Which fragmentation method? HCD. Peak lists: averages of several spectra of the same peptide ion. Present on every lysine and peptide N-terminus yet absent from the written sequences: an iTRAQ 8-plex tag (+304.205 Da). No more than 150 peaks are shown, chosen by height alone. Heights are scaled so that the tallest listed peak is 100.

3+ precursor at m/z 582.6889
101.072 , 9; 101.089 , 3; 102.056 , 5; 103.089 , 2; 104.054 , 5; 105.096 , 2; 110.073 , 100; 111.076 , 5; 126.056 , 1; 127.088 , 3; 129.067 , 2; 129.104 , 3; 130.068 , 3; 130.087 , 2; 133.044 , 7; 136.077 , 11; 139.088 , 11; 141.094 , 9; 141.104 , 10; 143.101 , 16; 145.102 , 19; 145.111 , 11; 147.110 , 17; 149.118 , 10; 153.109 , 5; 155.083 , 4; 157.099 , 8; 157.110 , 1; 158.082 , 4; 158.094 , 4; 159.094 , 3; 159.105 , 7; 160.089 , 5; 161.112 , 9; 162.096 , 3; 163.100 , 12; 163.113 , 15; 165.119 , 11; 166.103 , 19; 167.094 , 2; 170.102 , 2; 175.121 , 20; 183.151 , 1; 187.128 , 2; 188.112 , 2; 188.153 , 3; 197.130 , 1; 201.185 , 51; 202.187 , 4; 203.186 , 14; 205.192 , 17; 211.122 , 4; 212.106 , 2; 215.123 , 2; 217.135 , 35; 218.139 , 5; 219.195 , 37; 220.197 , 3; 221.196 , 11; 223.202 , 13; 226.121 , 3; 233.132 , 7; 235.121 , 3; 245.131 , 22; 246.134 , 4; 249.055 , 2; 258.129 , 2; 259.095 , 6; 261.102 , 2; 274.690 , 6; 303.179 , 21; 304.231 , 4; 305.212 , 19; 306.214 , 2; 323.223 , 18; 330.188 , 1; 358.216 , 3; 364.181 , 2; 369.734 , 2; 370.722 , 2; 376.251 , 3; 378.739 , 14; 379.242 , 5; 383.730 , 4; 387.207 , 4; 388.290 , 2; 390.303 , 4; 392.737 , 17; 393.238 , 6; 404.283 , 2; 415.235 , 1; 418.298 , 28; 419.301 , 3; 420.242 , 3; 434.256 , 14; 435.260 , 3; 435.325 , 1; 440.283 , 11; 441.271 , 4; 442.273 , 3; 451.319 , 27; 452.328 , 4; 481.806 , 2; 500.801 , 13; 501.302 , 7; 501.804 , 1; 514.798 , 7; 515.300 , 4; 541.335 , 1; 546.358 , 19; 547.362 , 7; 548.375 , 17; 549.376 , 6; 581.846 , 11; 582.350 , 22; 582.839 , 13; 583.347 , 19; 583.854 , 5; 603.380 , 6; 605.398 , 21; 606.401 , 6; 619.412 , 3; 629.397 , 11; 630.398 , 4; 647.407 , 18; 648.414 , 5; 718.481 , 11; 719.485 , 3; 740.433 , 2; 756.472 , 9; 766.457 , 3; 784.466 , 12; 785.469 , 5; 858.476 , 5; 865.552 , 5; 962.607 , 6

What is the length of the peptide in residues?
10 amino acid residues.

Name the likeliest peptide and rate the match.
LQTHPFLGPK
Assignment confidence: 0.99

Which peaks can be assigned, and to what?
ion	m/z
immonium Q	101.072
immonium H	110.073
immonium H 13C	111.076
y2++	274.690
intact tag	305.212
intact tag 13C	306.214
int(PFL)	358.216
b4-H2O++	383.730
a1	390.303
b4++	392.737
b4++ 13C	393.238
int(PFLG)	415.235
b1	418.298
b1 13C	419.301
y1	451.319
y1 13C	452.328
y6++	481.806
b6++	514.798
b6++ 13C	515.300
b2	546.358
b2 13C	547.362
y2	548.375
y2 13C	549.376
y3	605.398
y3 13C	606.401
a3	619.412
b3-H2O	629.397
b3-H2O 13C	630.398
b3	647.407
b3 13C	648.414
y4	718.481
y4 13C	719.485
a4	756.472
b4-H2O	766.457
b4	784.466
b4 13C	785.469
y5	865.552
y6	962.607

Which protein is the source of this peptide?
Ribosomal RNA small subunit methyltransferase A (rsmA, P06992), residues 75 to 84.

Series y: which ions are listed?
y1, y2, y3, y4, y5 and y6.

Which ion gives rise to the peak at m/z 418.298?
m/z 418.298 corresponds to b1, i.e. the first residue (L), charge 1+.

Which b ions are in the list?
b1, b2, b3, b4 and b6.